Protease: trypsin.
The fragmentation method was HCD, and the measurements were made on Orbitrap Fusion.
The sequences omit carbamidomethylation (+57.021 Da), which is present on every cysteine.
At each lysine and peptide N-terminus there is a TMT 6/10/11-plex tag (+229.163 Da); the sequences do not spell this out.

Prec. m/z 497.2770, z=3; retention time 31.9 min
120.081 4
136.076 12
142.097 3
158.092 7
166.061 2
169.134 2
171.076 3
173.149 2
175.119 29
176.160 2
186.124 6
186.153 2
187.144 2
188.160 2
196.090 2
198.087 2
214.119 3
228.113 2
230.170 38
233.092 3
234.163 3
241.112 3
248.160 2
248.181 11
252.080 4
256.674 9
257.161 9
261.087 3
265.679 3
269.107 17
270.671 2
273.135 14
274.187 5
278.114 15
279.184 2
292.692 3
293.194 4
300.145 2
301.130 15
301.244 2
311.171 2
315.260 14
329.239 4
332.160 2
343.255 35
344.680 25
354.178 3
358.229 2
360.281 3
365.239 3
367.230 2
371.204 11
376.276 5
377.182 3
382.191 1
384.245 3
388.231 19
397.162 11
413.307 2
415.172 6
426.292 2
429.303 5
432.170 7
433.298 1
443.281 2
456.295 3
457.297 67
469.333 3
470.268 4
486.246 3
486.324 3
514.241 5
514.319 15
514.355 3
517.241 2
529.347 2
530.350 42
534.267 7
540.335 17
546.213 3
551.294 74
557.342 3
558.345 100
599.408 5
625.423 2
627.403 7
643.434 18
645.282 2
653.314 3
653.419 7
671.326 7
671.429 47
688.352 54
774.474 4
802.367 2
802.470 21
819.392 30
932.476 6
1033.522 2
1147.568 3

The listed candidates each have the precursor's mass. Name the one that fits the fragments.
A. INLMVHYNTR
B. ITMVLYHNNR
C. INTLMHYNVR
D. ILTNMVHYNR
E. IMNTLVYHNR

Option C. The number of matched b and y ions is 5 for A, 3 for B, 16 for C, 8 for D and 6 for E.

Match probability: 99%
Peak labels: {"136.076": "imm. Y", "158.092": "y1-17", "175.119": "y1", "186.124": "int(NV-28)", "214.119": "int(NV)", "230.170": "tag ion", "241.112": "int(MH-28)", "257.161": "y2-17", "269.107": "int(MH)", "273.135": "int(HY-28)", "274.187": "y2", "278.114": "int(YN)", "301.130": "int(HY)", "315.260": "a1", "343.255": "b1", "344.680": "y5^2+", "371.204": "y3-17", "377.182": "int(YNV)", "382.191": "int(LMH)", "388.231": "y3", "415.172": "int(HYN)", "429.303": "a2", "432.170": "int(MHY)", "457.297": "b2", "470.268": "b6^2+", "514.241": "int(HYNV)", "530.350": "a3", "534.267": "y4-17", "540.335": "b3-18", "546.213": "int(MHYN)", "551.294": "y4", "558.345": "b3", "643.434": "a4", "653.419": "b4-18", "671.326": "y5-17", "671.429": "b4", "688.352": "y5", "774.474": "a5", "802.367": "y6-17", "802.470": "b5", "819.392": "y6", "932.476": "y7", "1033.522": "y8", "1147.568": "y9"}